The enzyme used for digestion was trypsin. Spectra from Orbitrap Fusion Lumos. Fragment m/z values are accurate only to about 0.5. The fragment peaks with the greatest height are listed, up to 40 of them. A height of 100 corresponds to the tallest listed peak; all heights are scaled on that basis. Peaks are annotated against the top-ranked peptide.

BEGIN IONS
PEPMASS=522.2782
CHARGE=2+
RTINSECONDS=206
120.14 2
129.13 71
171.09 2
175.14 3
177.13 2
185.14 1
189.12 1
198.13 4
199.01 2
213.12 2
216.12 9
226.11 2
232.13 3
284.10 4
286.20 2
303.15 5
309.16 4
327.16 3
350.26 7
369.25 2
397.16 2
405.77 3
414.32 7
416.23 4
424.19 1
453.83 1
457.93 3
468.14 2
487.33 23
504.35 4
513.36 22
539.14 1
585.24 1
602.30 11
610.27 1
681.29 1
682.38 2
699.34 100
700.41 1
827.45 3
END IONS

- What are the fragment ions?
  - y1, 175.14
- y2, 232.13
- y3, 303.15
- y4, 416.23
- y5, 487.33
- y6, 602.30
- y7, 699.34
- y7^2, 350.26
- y8, 827.45
- y9^2, 457.93
- y7-NH3, 682.38
- b3-H2O, 327.16
- prec-H2O^2, 513.36
- y7 13C, 700.41

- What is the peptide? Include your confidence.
  ESKPDALAGR
Posterior probability: 0.99
Also possible: n/a

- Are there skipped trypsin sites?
  Missed cleavages: none.

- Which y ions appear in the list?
  y1, y2, y3, y4, y5, y6, y7, y8 and y9.